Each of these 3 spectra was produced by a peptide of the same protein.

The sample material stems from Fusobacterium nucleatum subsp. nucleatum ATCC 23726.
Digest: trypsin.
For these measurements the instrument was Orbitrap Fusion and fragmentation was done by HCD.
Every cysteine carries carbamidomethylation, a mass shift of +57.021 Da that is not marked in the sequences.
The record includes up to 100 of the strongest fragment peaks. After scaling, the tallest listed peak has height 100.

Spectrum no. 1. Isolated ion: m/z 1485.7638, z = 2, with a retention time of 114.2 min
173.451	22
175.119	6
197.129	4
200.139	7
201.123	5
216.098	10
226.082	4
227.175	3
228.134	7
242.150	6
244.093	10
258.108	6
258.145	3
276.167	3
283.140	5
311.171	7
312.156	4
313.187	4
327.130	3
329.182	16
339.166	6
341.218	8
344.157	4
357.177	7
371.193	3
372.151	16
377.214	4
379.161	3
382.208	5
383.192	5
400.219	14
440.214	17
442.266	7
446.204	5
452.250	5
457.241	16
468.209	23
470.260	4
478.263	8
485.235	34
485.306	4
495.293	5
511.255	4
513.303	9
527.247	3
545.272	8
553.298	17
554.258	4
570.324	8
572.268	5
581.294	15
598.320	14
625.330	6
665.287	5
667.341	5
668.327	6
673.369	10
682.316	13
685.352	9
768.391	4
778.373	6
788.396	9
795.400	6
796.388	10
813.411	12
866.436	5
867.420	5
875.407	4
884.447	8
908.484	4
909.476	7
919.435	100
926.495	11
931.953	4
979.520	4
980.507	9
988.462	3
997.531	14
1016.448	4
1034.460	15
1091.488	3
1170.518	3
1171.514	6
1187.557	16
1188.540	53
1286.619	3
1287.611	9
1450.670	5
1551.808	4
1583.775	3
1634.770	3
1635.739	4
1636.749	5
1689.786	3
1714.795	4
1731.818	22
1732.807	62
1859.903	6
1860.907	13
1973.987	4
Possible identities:
* GAENILSQIAIKPGQYVPGN(deam)MYFTTTR 99%
Annotated peaks: 175.119 y1, 197.129 int(VP), 200.139 int(NI-CO), 201.123 int(LS), 216.098 int(SQ), 226.082 int(EN-H2O), 227.175 int(IL), 228.134 int(NI), 242.150 int(QI), 244.093 int(EN), 258.108 b3, 276.167 y2, 283.140 int(PGQ), 311.171 int(LSQ-H2O), 313.187 int(QIA), 329.182 int(LSQ), 339.166 int(ENI-H2O), 341.218 int(NIL), 344.157 a4, 357.177 int(ENI), 372.151 b4, 377.214 y3, 400.219 int(SQIA), 442.266 int(ILSQ), 446.204 int(PGQY), 457.241 a5, 468.209 b5-NH3, 470.260 int(ENIL), 478.263 y4, 485.235 b5, 545.272 int(PGQYV), 570.324 a6, 581.294 b6-NH3, 598.320 b6, 625.330 y5, 667.341 b7-H2O, 668.327 b7-NH3, 685.352 b7, 788.396 y6, 795.400 b8-H2O, 796.388 b8-NH3, 813.411 b8, 908.484 b9-H2O, 909.476 b9-NH3, 919.435 y7, 926.495 b9, 979.520 b10-H2O, 980.507 b10-NH3, 997.531 b10, 1016.448 y8-H2O, 1034.460 y8, 1091.488 y9, 1170.518 y10-H2O, 1171.514 y10-NH3, 1188.540 y10, 1287.611 y11, 1450.670 y12, 1635.739 y14, 1636.749 y14 13C, 1714.795 y15-H2O, 1732.807 y15, 1860.907 y16, 1973.987 y17

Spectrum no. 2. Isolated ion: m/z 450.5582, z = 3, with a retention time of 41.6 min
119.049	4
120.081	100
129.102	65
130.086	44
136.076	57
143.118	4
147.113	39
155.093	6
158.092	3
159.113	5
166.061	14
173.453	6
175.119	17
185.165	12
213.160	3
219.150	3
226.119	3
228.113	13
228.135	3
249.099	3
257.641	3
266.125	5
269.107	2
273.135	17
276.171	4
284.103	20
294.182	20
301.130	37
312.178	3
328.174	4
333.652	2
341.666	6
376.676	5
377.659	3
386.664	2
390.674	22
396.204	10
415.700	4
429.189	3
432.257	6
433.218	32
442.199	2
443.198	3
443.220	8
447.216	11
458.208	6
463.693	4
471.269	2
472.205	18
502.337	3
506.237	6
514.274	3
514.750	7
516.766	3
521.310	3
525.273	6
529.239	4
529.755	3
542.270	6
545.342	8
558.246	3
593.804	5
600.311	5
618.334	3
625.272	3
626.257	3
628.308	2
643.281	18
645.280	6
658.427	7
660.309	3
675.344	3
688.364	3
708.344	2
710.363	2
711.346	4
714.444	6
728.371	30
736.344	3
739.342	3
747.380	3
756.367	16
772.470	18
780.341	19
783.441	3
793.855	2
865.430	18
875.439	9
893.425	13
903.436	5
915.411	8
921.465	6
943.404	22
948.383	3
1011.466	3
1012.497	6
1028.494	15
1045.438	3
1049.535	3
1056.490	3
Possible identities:
* YHQERN(deam)GGIFK 95%
Annotated peaks: 120.081 imm F, 129.102 y1-H2O, 130.086 y1-NH3, 136.076 imm Y, 147.113 y1, 228.135 int(GGI), 273.135 a2, 276.171 y2-H2O, 294.182 y2, 301.130 b2, 396.204 y10³⁺, 429.189 b3, 463.693 b8-NH3²⁺, 472.205 b8²⁺, 516.766 y9-NH3²⁺, 521.310 y5, 525.273 y9²⁺, 529.239 int(QERN(deam)), 593.804 y10²⁺, 915.411 a8, 943.404 b8, 1028.494 a9, 1049.535 y9, 1056.490 b9

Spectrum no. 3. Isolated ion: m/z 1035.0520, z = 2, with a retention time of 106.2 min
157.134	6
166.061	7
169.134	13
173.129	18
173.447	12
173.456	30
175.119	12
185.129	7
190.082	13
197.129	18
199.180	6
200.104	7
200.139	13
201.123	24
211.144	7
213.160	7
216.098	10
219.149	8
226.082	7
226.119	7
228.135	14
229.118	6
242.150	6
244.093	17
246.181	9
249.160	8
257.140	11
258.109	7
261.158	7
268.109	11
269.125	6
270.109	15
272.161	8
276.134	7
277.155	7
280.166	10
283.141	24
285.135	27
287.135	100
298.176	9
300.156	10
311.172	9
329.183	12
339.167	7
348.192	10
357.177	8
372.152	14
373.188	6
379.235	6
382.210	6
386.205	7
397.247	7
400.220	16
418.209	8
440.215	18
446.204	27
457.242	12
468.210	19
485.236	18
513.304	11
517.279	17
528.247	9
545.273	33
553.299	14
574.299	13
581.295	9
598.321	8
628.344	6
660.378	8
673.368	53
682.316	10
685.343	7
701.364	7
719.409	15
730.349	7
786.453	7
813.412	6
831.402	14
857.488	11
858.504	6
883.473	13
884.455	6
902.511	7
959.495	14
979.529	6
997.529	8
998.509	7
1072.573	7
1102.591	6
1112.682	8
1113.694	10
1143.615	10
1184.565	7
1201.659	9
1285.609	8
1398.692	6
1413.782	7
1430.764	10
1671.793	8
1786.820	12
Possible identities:
* GAENILSQIAIKPGQYVPGN 99%
Annotated peaks: 190.082 y2, 258.109 b3, 269.125 y3-H2O, 270.109 y3-NH3, 283.141 int(PGQ), 287.135 y3, 311.172 int(LSQ-H2O), 329.183 int(LSQ), 339.167 int(ENI-H2O), 357.177 int(ENI), 372.152 b4, 386.205 y4, 400.220 int(SQIA), 446.204 int(PGQY), 457.242 a5, 468.210 b5-NH3, 485.236 b5, 545.273 int(PGQYV), 581.295 b6-NH3, 598.321 b6, 813.412 b8, 831.402 y8, 883.473 b17-NH3²⁺, 959.495 y9, 979.529 b10-H2O, 997.529 b10, 1072.573 y10, 1143.615 y11

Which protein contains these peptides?
Tyrosine phenol-lyase (tpl, Q8RHM6).

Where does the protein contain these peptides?
GAENILSQIAIKPGQYVPGN (104-123), GAENILSQIAIKPGQYVPGNMYFTTTR (104-130), YHQERNGGIFK (131-141).

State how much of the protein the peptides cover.
Coverage: 38 of 460 residues, 8%.